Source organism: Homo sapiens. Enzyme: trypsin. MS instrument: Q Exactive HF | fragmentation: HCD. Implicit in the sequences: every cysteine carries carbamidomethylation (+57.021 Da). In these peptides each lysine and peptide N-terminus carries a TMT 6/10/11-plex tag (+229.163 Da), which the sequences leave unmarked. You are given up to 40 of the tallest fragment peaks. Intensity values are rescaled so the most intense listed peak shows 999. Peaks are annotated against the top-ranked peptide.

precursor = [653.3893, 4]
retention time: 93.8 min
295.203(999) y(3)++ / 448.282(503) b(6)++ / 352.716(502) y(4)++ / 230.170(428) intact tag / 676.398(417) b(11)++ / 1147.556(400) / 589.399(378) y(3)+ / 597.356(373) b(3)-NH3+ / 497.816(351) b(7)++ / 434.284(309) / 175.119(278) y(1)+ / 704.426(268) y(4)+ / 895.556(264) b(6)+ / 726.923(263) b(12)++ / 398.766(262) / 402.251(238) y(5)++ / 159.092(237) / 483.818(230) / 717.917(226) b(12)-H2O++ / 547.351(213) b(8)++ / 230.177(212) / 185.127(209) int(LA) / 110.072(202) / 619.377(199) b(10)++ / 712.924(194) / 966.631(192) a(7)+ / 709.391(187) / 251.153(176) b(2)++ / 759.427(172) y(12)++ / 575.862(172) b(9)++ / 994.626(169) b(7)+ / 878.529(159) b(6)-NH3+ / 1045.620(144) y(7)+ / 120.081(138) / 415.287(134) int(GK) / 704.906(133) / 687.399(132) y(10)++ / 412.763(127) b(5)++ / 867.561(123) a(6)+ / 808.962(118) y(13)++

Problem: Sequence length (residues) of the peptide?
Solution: 20 residues long.

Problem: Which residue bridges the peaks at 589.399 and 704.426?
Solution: Gap: 115.027 | Match: asparagine (N) with deamidation | Residue mass: 115.027

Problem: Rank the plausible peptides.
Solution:
1. DRLPLAVVGSNTIIEVN[Deamidated]GKR (prob. 99%)

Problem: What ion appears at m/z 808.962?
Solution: That's y(13)++ at m/z 808.962, in other words the last 13 residues (VGSNTIIEVNGKR), charge 2+.